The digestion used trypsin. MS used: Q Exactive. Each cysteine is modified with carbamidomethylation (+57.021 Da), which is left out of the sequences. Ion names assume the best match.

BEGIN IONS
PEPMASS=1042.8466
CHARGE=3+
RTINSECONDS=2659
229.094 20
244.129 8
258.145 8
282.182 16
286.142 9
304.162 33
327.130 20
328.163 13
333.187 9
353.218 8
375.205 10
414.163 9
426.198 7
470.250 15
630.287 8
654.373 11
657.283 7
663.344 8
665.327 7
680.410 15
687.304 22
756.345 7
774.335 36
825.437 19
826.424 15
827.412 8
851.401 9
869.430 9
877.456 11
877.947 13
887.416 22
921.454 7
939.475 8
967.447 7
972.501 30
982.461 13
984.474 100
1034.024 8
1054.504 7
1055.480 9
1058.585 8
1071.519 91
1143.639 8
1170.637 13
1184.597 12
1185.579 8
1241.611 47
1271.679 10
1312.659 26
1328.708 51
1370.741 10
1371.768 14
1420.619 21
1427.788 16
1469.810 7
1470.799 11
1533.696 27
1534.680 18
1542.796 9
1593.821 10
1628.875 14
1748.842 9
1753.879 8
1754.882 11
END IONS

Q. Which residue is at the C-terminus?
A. Arginine, written R.

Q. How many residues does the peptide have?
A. Residue count: 29.

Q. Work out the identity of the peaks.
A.
304.162  y2
630.287  y5
687.304  y6
774.335  y7
887.416  y8
984.474  y9
1071.519  y10
1184.597  y11
1241.611  y12
1312.659  y13
1593.821  y16
286.142  b3
1420.619  b12
1533.696  b13
851.401  b15++
967.447  y9-NH3
258.145  a3
282.182  int LPA
327.130  int PND
353.218  int PALA

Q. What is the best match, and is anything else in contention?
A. IGDMMVITDHFCLPALAGISPLSGPNDER
Match probability: 90%
Lower-ranked matches: none in contention

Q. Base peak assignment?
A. m/z 984.474 is identified as y9, representing the last 9 residues (PLSGPNDER), charge 1+.

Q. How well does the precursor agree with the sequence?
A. Theoretical m/z 1042.8401; mass error +6.3 ppm.

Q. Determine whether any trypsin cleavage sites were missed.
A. Zero.

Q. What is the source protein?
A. Purine nucleoside phosphorylase (M513_06599, A0A085N2J0), residues 147 to 175.